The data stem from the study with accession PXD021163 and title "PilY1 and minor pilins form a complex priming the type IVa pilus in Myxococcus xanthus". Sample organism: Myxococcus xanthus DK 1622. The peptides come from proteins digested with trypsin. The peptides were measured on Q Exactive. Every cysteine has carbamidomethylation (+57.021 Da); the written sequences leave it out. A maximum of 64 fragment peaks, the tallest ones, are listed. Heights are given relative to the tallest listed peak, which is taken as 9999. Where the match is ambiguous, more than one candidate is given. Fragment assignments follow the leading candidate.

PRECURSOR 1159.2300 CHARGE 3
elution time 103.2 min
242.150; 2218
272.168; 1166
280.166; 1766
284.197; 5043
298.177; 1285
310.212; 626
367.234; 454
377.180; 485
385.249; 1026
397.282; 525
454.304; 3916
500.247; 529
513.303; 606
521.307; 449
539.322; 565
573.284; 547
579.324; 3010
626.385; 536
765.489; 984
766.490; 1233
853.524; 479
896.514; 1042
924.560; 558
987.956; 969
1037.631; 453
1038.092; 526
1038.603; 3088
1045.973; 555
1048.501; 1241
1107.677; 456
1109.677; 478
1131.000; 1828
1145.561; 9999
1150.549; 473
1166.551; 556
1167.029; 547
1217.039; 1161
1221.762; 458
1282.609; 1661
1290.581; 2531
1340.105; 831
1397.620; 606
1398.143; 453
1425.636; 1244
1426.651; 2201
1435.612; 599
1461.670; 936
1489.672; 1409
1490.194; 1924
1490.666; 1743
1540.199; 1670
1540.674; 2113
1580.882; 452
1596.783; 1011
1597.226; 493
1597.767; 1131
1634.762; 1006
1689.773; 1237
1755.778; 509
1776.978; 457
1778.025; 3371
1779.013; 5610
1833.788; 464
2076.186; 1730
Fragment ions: 284.197 (b(3)), 377.180 (int(FTAG)), 397.282 (b(4)), 573.284 (y(11)(2+)), 579.324 (y(5)), 626.385 (b(7)), 896.514 (b(10)), 987.956 (y(18)(2+)), 1048.501 (y(10)), 1131.000 (y(21)(2+)), 1145.561 (y(11)), 1217.039 (y(23)(2+)), 1282.609 (y(12)), 1290.581 (y(24)(2+)), 1340.105 (y(25)(2+)), 1425.636 (y(27)(2+)), 1489.672 (y(29)(2+)), 1540.199 (y(30)(2+)), 1689.773 (y(15))
ID: AVLLTGAGNVFTAGNDIGDFMEHPPAGEDSAVFR (probable)
Elemental formula: C153H231N41O50S
Calculated monoisotopic mass: 3474.6514 Da
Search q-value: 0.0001
Source protein: Enoyl-CoA hydratase/isomerase family protein (MXAN_7157, Q1CWF3)
Position in protein: 50-83
Organism: Myxococcus xanthus
Precursor neutral mass: 3474.668 Da
Stretches of unproven order: A1-L3, G6-A7, G8-N9, T12-A13, G14-D16, I17-D19, F20-E22, P25-D29, S30-R34